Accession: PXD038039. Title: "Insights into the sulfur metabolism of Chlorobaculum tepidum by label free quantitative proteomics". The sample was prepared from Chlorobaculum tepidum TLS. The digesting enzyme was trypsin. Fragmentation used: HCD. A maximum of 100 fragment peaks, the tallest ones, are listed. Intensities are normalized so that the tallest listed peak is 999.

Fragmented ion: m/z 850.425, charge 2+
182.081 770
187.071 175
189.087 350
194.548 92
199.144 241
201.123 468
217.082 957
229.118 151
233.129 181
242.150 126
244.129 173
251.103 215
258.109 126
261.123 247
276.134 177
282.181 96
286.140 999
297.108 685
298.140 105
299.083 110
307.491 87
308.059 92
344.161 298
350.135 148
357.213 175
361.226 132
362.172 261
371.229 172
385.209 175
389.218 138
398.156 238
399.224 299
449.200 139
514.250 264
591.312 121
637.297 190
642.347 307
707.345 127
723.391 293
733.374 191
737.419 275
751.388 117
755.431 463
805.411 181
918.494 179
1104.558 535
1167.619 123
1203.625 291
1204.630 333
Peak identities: {"y1": 182.081, "internal-AD": 187.071, "internal-TD-28": 189.087, "internal-VV": 199.144, "internal-VT": 201.123, "internal-TD": 217.082, "internal-DI": 229.118, "internal-DK": 244.129, "b3": 286.140, "y2": 297.108, "internal-YGE": 350.135, "internal-IDK": 357.213, "a4": 371.229, "internal-GEVV": 385.209, "y3": 398.156, "b4": 399.224, "internal-YGEV": 449.200, "b5": 514.250, "b6": 642.347, "b7-18": 737.419, "b7": 755.431, "b8": 918.494, "b10": 1104.558, "b11": 1203.625, "b11 iso1": 1204.630}
Putative peptide: VADIDKIYGEVVTDY
Confidence: very high
Monoisotopic mass: 1698.8352 Da
Share of listed intensity explained: 70%
Bond coverage: 11 of 14
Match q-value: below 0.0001
Protein match: Uncharacterized protein (CT1445, Q8KCH6)
Organism: Chlorobaculum tepidum
Precursor neutral mass: 1698.835 Da
Order taken from the database: V1-D3, G9-E10